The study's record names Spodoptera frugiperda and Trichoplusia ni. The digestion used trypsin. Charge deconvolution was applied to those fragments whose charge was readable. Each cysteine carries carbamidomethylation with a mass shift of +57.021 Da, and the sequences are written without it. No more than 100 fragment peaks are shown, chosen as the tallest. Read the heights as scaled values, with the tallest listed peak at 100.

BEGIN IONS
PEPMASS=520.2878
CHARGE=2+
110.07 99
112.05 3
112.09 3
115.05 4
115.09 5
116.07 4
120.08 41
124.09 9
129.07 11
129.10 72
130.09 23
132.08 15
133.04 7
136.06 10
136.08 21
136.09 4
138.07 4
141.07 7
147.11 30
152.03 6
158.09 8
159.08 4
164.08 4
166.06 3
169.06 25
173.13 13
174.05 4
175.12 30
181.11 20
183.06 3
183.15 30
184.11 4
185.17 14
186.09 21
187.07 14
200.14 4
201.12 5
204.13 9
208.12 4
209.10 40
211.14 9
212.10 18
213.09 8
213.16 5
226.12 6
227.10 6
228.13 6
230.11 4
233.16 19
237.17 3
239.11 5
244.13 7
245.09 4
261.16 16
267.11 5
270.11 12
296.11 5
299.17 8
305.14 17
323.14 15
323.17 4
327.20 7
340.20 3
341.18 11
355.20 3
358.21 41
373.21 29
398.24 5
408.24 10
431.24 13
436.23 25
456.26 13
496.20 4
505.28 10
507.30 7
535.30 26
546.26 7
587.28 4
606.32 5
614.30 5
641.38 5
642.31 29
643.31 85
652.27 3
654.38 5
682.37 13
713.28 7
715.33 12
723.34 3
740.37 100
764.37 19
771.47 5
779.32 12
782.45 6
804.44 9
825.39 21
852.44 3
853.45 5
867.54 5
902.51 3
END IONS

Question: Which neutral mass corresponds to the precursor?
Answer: From (m/z − 1.00728) × 2 we get 1038.561 Da.

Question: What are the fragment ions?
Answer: 147.11: y1 +K; 261.16: y2 +N; 358.21: y3 +P; 505.28: y4 +F; 902.51: y8; 209.10: b2 +HA; 436.23: b4 +NI; 535.30: b5 +V; 682.37: b6 +F; 129.10: y1-H2O; 130.09: y1-NH3; 244.13: y2-NH3; 340.20: y3-H2O; 341.18: y3-NH3; 305.14: b3-H2O; 181.11: a2; 408.24: a4; 507.30: a5; 654.38: a6; 299.17: internal ANI; 327.20: internal NIV; 398.24: internal ANIV; 110.07: imm. H; 120.08: imm. F

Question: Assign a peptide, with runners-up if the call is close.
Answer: {"HANIVFPNK": "99%"}